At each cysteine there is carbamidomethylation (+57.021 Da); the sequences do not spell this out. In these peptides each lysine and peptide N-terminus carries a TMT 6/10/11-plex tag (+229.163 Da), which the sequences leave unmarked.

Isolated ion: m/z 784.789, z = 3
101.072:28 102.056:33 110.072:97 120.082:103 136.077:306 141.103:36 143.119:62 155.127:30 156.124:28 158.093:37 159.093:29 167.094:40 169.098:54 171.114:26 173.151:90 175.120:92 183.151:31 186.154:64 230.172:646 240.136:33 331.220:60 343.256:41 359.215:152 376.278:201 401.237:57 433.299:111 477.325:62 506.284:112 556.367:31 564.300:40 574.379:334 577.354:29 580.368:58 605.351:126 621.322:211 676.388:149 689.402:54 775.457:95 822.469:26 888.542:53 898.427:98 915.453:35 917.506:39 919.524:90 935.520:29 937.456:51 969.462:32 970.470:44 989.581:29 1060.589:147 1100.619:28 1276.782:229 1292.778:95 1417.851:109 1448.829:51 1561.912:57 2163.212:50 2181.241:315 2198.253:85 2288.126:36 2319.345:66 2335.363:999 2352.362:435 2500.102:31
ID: EFVAVLGDKP(ox)NQFGK (90%)
Chemical formula: C100[13C]12H177N22[15N]3O29; Matched intensity: 40%; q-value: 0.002; Species: Cupriavidus necator; Observed mass: 2351.345 Da
Explained peaks: 230.172 is tag ion, 2352.362 is precursor, 376.278 is y1, 359.215 is b1, 676.388 is b4, 1060.589 is b8, 605.351 is b3, 506.284 is b2, 433.299 is y2, 1417.851 is b9, 120.082 is imm F, 1292.778 is y7, 775.457 is b5, 331.220 is a1, 580.368 is y3, 888.542 is b6, 102.056 is imm E, 935.520 is y6, 577.354 is a3, 101.072 is imm Q, 822.469 is y5

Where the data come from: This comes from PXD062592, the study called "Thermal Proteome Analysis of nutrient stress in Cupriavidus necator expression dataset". Species: Cupriavidus necator H16. Sample details: strain: H16; material: cells. Enzyme used for proteolysis: trypsin. Note that the instrument was Q Exactive. Where isotope peaks gave a fragment's charge, it was converted to its singly charged m/z.